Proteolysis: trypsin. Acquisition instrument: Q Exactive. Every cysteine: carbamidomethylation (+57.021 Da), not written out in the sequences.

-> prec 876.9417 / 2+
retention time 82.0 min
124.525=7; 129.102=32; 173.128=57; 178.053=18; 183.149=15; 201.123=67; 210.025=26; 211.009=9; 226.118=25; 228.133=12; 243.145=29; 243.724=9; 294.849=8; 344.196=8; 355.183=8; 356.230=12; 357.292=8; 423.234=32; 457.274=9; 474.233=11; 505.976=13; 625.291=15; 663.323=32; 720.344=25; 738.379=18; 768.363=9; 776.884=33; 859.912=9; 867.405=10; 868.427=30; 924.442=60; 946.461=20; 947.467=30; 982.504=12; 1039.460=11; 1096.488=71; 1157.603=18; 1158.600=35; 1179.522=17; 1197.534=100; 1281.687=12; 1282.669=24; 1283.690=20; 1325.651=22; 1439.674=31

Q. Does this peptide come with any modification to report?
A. Negative.

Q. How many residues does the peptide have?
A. The peptide has 16 residues.

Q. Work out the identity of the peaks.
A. y11 at 1197.534 | y10 at 1096.488 | b2 at 201.123 | y8 at 924.442 | a2 at 173.128 | y14++ at 776.884 | y3 at 423.234 | y12++ at 663.323 | y13 at 1439.674 | prec-NH3++ at 868.427 | NK internal at 243.145 | y13++ at 720.344 | y12 at 1325.651 | y6 at 738.379 | y11-H2O at 1179.522 | y5 at 625.291 | IN internal at 228.133 | INK internal at 356.230 | y9 at 1039.460 | y7 at 867.405 | y14-NH3++ at 768.363 | INKT internal at 457.274

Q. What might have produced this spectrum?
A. TVINKTGDGELSDFTR
Match confidence: 99%

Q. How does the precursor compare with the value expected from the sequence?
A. Theory gives m/z 876.9418; the error is then -0.1 ppm.

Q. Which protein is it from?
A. Putative mitochondrial RNA binding complex 1 subunit (C3747_45g241, A0A2V2WXA4, Trypanosoma cruzi), residues 96 to 111 (other genes whose proteins hold it: 3).

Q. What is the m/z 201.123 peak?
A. You are looking at b2 at m/z 201.123, which corresponds to the first 2 residues (TV), charge 1+.